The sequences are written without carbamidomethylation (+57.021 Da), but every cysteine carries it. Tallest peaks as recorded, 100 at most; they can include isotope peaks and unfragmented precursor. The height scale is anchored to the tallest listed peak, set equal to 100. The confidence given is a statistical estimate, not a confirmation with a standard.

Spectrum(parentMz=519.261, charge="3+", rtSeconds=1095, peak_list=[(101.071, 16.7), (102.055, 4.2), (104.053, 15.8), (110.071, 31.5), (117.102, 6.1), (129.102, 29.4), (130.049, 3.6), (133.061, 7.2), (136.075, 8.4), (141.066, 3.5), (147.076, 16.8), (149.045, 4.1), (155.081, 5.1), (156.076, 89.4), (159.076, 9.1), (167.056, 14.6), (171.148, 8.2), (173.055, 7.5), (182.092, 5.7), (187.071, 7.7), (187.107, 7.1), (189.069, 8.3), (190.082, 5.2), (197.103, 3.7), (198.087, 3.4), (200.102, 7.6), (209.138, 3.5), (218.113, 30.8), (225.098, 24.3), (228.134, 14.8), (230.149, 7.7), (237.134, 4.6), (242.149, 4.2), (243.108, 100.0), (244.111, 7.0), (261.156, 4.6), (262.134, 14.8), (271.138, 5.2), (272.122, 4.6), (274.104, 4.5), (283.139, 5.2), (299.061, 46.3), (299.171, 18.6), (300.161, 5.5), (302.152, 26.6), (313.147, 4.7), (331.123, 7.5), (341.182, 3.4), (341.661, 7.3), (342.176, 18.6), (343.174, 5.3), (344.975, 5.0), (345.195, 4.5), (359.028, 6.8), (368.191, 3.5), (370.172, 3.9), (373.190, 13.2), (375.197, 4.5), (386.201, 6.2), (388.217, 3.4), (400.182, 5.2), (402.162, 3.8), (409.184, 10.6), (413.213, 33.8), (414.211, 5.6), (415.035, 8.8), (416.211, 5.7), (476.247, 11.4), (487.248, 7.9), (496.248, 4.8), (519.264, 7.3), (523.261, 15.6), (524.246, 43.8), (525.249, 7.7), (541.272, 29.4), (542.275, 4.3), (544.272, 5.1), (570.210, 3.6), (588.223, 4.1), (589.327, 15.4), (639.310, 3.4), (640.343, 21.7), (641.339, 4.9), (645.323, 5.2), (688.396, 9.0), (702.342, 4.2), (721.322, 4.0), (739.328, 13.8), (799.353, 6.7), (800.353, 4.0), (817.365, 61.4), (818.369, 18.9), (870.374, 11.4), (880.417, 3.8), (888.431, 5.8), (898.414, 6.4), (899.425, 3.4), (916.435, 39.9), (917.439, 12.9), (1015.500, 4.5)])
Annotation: Q immonium (101.071); E immonium (102.055); H immonium (110.071); GT-H2O internal (141.066); y1 (156.076); GT internal (159.076); GD internal (173.055); GE internal (187.071); VS internal (187.107); QA internal (200.102); y2-H2O (225.098); VQ internal (228.134); b2 (230.149); y2 (243.108); y2 iso1 (244.111); y5-H2O++ (262.134); y5++ (271.138); GDV internal (272.122); TGD internal (274.104); VQA internal (299.171); GTGD internal (331.123); y3 (342.176); KGEA internal (386.201); a4 (388.217); b9-H2O++ (400.182); b9++ (409.184); y4 (413.213); b4 (416.211); b5 (487.248); p+++ (519.264); y5-H2O (523.261); y5-NH3 (524.246); y5-NH3 iso1 (525.249); y5 (541.272); y5 iso1 (542.275); b6 (544.272); y6 (640.343); b7 (645.323); b8 (702.342); b9-H2O (799.353); b9-H2O iso1 (800.353); b9 (817.365); b9 iso1 (818.369); b10-H2O (898.414); b10-H2O iso1 (899.425); b10 (916.435); b10 iso1 (917.439); b11 (1015.500)
Rank 1: TKGEAGTGDVVQAVSH
ID confidence: 99%
Other possibilities: none found
Formula: C64H106N20O25 | Calculated monoisotopic mass: 1554.7638 Da | Intensity explained: 63% | Measured neutral mass: 1554.761 Da | Specificity: one end was not made by the enzyme | Residues the ladder does not order: T1-K2, G3-E4

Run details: Proteins were proteolysed with trypsin. The spectra come from Q Exactive HF, and fragmentation was by HCD.